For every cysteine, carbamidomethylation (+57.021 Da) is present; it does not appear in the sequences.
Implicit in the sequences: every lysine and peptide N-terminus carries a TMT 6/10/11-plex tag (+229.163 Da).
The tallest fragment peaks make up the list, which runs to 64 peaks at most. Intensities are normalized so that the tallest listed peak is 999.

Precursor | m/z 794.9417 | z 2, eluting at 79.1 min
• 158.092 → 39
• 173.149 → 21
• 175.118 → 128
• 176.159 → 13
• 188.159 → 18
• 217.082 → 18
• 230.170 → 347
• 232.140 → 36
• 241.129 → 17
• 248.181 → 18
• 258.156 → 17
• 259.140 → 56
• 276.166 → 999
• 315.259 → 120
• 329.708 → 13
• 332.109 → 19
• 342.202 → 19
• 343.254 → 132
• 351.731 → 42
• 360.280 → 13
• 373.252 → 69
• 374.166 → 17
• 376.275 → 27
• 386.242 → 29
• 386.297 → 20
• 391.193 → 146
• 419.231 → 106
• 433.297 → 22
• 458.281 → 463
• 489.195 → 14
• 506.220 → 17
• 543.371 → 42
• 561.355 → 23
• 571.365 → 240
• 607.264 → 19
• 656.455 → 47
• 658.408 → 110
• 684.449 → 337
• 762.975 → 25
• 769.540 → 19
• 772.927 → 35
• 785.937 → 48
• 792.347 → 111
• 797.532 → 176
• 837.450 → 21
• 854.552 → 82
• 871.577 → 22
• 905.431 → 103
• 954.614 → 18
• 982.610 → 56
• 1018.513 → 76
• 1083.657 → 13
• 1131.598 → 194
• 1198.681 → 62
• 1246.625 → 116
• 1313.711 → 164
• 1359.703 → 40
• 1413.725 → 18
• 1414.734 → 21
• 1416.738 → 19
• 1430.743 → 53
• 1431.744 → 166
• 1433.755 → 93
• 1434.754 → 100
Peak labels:
y2: 276.166
b2: 458.281
tag ion: 230.170
b4: 684.449
b3: 571.365
y10: 1131.598
b5: 797.532
b10: 1313.711
y3: 391.193
b1: 343.254
y1: 175.118
a1: 315.259
y11: 1246.625
y7: 792.347
y8: 905.431
b6: 854.552
y9: 1018.513
b9: 1198.681
b7: 982.610
y2-NH3: 259.140
parent-H2O^2+: 785.937
a4: 656.455
a3: 543.371
y1-NH3: 158.092
y5: 607.264
a5: 769.540
int DLL: 342.202
int TDD: 332.109
a7: 954.614
int TD: 217.082
y2-H2O: 258.156
y4: 506.220
y3-NH3: 374.166
y4-NH3: 489.195
b8: 1083.657
Plausible peptides:
1. IDLLLGQTDDTR - 99%
Chemical formula: C65[13C]4H118N17[15N]O24; Precursor mass error: +1.1 ppm; Backbone bonds with an ion: 11 of 11; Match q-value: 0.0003; Order taken from the database: none

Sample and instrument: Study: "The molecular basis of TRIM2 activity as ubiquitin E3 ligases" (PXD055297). Species in the dataset: Homo sapiens and Mus musculus. The study identifies ubiquitination substrates of the E3 ligase TRIM2 with ubiquitin-specific proximity labelling and TMT proteomics in transfected HEK293-T cells, maps TMEM106B ubiquitination sites and interactors, and profiles the full proteome of wild type versus TRIM2/TRIM3 double knockout mouse stem cell-derived neurons. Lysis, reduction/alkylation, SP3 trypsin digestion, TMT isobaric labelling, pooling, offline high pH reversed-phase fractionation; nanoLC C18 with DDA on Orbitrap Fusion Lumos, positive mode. The sample: method: TMT isobaric labelling, high pH reversed-phase fractionation, nanoLC-MS/MS DDA; fraction: fraction 3. The proteins had been digested by trypsin. Ion dissociation was performed by HCD.